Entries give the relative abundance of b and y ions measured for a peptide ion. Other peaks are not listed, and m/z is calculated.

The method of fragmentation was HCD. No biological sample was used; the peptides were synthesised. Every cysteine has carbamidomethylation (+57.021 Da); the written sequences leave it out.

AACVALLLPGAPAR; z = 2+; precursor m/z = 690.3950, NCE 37
143.081(3.6) "b2"
175.119(11.4) "y1"
303.112(24.2) "b3"
343.209(10.7) "y3"
402.181(9.5) "b4"
414.246(3.6) "y4"
471.267(5.4) "y5"
473.218(10.0) "b5"
568.320(100.0) "y6"
586.302(7.9) "b6"
681.404(41.0) "y7"
699.386(3.2) "b7"
794.488(39.6) "y8"
907.572(33.1) "y9"
978.609(40.6) "y10"
1077.678(11.3) "y11"
1237.708(0.9) "y12"

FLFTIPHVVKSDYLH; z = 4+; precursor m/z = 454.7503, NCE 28
156.077(27.6) "y1"
261.160(17.6) "b2"
269.161(2.8) "y2"
317.645(0.5) "y5(2+)"
366.529(1.3) "y9(3+)"
381.693(1.0) "y6(2+)"
398.880(9.0) "y10(3+)"
408.228(0.6) "b3"
431.227(1.1) "y7(2+)"
432.224(2.9) "y3"
436.575(2.6) "y11(3+)"
470.258(0.6) "y12(3+)"
480.761(2.5) "y8(2+)"
509.276(0.6) "b4"
519.280(14.0) "y13(3+)"
527.808(1.2) "b9(2+)"
547.251(1.1) "y4"
549.291(16.8) "y9(2+)"
556.975(0.6) "y14(3+)"
597.817(100.0) "y10(2+)"
634.283(4.2) "y5"
654.359(23.3) "y11(2+)"
704.883(23.2) "y12(2+)"
762.378(3.6) "y6"
778.417(4.4) "y13(2+)"
861.446(6.0) "y7"
960.515(5.3) "y8"
1097.574(1.3) "y9"
1194.627(1.6) "y10"

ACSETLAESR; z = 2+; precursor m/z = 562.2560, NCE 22
175.119(2.0) "y1"
232.075(65.3) "b2"
262.151(11.3) "y2"
319.107(8.9) "b3"
391.194(11.9) "y3"
446.722(1.2) "y8(2+)"
448.150(7.7) "b4"
462.231(27.1) "y4"
526.737(22.9) "y9(2+)"
549.197(4.8) "b5"
575.315(17.1) "y5"
662.281(6.6) "b6"
676.362(25.5) "y6"
733.319(3.2) "b7"
805.405(16.7) "y7"
862.361(2.3) "b8"
892.437(100.0) "y8"
949.393(0.6) "b9"
1052.468(0.3) "y9"

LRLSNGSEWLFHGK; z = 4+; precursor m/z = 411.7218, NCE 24
147.113(44.3) "y1"
201.120(9.1) "y5(3+)"
204.134(28.5) "y2"
235.658(4.1) "b4(2+)"
244.634(8.7) "y4(2+)"
270.192(33.4) "b2"
292.679(6.4) "b5(2+)"
301.176(24.6) "y5(2+)"
341.193(37.2) "y3"
383.277(21.9) "b3"
394.216(73.5) "y6(2+)"
458.737(26.0) "y7(2+)"
470.309(35.0) "b4"
488.262(100.0) "y4"
499.925(7.0) "b13(3+)"
502.253(13.8) "y8(2+)"
522.267(16.9) "b9(2+)"
530.764(35.1) "y9(2+)"
584.352(27.4) "b5"
601.346(71.3) "y5"
641.373(30.0) "b6"
787.425(36.2) "y6"

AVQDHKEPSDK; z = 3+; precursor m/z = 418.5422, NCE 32
147.113(92.3) "y1"
171.113(60.9) "b2"
262.140(41.0) "y2"
349.172(36.8) "y3"
420.714(62.4) "y7(2+)"
446.225(100.0) "y4"
542.257(30.5) "y9(2+)"
575.267(45.6) "y5"
591.791(28.8) "y10(2+)"
703.362(37.2) "y6"
840.421(47.1) "y7"

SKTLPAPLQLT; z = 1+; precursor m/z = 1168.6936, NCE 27
216.134(1.6) "b2"
361.208(4.0) "y3"
430.266(5.2) "b4"
527.319(3.6) "b5"
571.345(54.8) "y5"
598.356(30.2) "b6"
642.382(2.5) "y6"
695.409(2.2) "b7"
739.435(100.0) "y7"
808.493(16.7) "b8"
852.519(15.3) "y8"
936.551(21.3) "b9"
953.567(5.2) "y9"
1049.635(43.6) "b10"

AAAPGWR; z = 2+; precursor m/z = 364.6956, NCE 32
143.081(80.8) "b2"
175.119(19.8) "y1"
214.119(6.5) "b3"
258.140(88.5) "y4(2+)"
293.658(1.5) "y5(2+)"
361.198(8.4) "y2"
418.220(57.2) "y3"
515.273(100.0) "y4"
586.310(28.7) "y5"
657.347(7.8) "y6"

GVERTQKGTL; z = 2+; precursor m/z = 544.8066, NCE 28
132.102(16.9) "y1"
157.097(27.9) "b2"
233.150(43.8) "y2"
402.240(8.0) "y7(2+)"
418.266(19.9) "y4"
428.735(51.8) "b8(2+)"
442.241(22.5) "b4"
479.259(67.5) "b9(2+)"
671.347(82.5) "b6"
799.442(100.0) "b7"
856.464(43.0) "b8"
932.516(34.0) "y8"

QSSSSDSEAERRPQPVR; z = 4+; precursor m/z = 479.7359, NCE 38
175.119(80.8) "y1"
216.098(12.6) "b2"
303.523(17.6) "y7(3+)"
370.216(37.4) "y9(3+)"
371.240(26.4) "y3"
376.730(13.2) "y6(2+)"
442.241(100.0) "y11(3+)"
454.780(14.9) "y7(2+)"
480.583(32.4) "y12(3+)"
509.594(41.3) "y13(3+)"
538.605(27.9) "y14(3+)"
567.615(49.5) "y15(3+)"
596.352(26.5) "y5"

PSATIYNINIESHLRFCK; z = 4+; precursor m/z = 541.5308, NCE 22
147.113(0.7) "y1"
185.092(1.4) "b2"
256.129(1.2) "b3"
357.177(5.3) "b4"
397.210(1.4) "y9(3+)"
430.732(8.3) "y6(2+)"
435.224(7.9) "y10(3+)"
470.261(25.7) "b5"
472.919(8.5) "y11(3+)"
474.248(4.3) "y7(2+)"
510.933(4.7) "y12(3+)"
538.769(25.9) "y8(2+)"
565.287(5.4) "y13(3+)"
595.311(31.2) "y9(2+)"
602.982(0.8) "y14(3+)"
633.324(11.3) "b6"
636.665(1.4) "y15(3+)"
652.332(100.0) "y10(2+)"
660.344(1.8) "y16(3+)"
689.354(2.0) "y17(3+)"
708.874(19.8) "y11(2+)"
747.367(24.8) "b7"
765.896(15.5) "y12(2+)"
847.428(2.4) "y13(2+)"
860.451(2.7) "b8"
860.456(2.7) "y6"
974.494(2.0) "b9"

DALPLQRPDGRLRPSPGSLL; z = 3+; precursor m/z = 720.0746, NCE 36
132.102(7.7) "y1"
187.071(21.7) "b2"
245.186(4.8) "y2"
300.155(4.0) "b3"
332.218(0.2) "y3"
397.208(1.1) "b4"
446.256(1.2) "b8(2+)"
486.292(4.2) "y5"
510.292(0.3) "b5"
548.335(0.7) "y10(2+)"
573.324(0.4) "y6"
576.846(100.0) "y11(2+)"
610.331(2.4) "b11(2+)"
634.359(0.4) "y12(2+)"
670.377(2.1) "y7"
682.886(2.3) "y13(2+)"
744.923(0.8) "b13(2+)"
794.452(1.1) "b7"
824.966(0.5) "y15(2+)"
826.478(0.7) "y8"
881.508(0.7) "y16(2+)"
891.505(5.2) "b8"
914.003(1.1) "b17(2+)"
930.034(7.0) "y17(2+)"
939.562(1.5) "y9"
957.519(0.6) "b18(2+)"
986.576(0.4) "y18(2+)"
1006.532(14.4) "b9"
1014.061(0.5) "b19(2+)"
1152.685(0.3) "y11"

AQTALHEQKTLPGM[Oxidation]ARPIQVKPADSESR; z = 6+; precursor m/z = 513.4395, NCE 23
175.119(1.2) "y1"
200.103(100.0) "b2"
239.616(2.0) "y4(2+)"
262.151(23.0) "y2"
301.151(6.8) "b3"
311.669(3.5) "b6(2+)"
370.196(1.0) "b10(3+)"
372.188(0.7) "b4"
381.175(23.2) "y7(2+)"
391.194(3.6) "y3"
407.891(6.7) "b11(3+)"
440.242(3.9) "b12(3+)"
445.222(1.9) "y8(2+)"
478.226(11.8) "y4"
485.272(1.7) "b5"
494.757(3.6) "y9(2+)"
504.267(7.0) "b9(2+)"
508.261(72.0) "b14(3+)"
518.618(7.4) "y14(3+)"
531.940(1.1) "b15(3+)"
554.791(4.4) "b10(2+)"
558.786(3.9) "y10(2+)"
567.630(8.9) "y15(3+)"
586.637(14.5) "y16(3+)"
593.253(4.3) "y5"
611.333(6.5) "b11(2+)"
618.988(86.9) "y17(3+)"
656.683(3.1) "y18(3+)"
690.365(4.5) "y19(3+)"
761.342(16.7) "y7"

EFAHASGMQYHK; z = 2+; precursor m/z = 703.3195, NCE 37
147.113(33.6) "y1"
277.118(36.0) "b2"
284.172(100.0) "y2"
447.235(26.2) "y3"
485.214(45.1) "b4"
529.745(10.8) "y9(2+)"
556.251(27.6) "b5"
700.305(21.0) "b7"
763.356(22.4) "y6"
831.345(21.7) "b8"
850.388(65.7) "y7"
921.425(80.3) "y8"
959.404(25.1) "b9"
1058.484(21.4) "y9"